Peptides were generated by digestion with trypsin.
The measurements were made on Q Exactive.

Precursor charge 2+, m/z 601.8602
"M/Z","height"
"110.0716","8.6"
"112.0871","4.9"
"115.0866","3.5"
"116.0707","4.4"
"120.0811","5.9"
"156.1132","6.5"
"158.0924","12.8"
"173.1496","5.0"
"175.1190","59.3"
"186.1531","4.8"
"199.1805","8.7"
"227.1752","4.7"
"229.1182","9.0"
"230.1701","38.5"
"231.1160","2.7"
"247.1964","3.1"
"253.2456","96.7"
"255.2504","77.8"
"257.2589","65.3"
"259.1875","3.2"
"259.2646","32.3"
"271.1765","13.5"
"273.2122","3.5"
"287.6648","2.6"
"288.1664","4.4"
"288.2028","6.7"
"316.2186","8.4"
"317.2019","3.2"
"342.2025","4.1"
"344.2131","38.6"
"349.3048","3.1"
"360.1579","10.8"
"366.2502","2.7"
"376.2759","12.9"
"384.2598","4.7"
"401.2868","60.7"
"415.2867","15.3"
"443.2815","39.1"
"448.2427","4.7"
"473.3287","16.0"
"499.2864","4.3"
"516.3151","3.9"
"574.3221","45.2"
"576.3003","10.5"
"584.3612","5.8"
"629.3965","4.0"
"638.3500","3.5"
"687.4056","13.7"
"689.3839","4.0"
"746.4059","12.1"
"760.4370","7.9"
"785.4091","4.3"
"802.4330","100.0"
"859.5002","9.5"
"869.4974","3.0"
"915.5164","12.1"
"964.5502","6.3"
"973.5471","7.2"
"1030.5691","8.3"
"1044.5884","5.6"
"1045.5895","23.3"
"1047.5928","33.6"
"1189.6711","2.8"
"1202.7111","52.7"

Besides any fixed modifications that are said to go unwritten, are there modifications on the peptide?
Yes, this peptide carries a TMT 6/10/11-plex tag on the N-terminus.

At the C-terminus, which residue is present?
R = arginine.

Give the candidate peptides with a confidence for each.
(tmt)-NVMLDLLR
Match confidence: 99%

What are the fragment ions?
112.0871  immonium R-NH3
158.0924  y1-NH3
175.1190  y1
199.1805  LL-CO internal
227.1752  LL internal
229.1182  LD internal
230.1701  intact tag
231.1160  VM internal
271.1765  y2-NH3
288.2028  y2
316.2186  a1
342.2025  LDL internal
344.2131  b1
360.1579  MLD internal
384.2598  y3-NH3
401.2868  y3
415.2867  a2
443.2815  b2
499.2864  y4-NH3
516.3151  y4
574.3221  b3
629.3965  y5
687.4056  b4
760.4370  y6
785.4091  b5-NH3
802.4330  b5
859.5002  y7
915.5164  b6
1202.7111  prec

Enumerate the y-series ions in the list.
y1, y2, y3, y4, y5, y6 and y7.

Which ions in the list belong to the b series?
b1, b2, b3, b4, b5 and b6.

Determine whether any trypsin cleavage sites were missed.
No missed sites.

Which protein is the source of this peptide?
Glucose-1-phosphate adenylyltransferase (agpS2, Q43816, Pisum sativum), residues 294 to 301.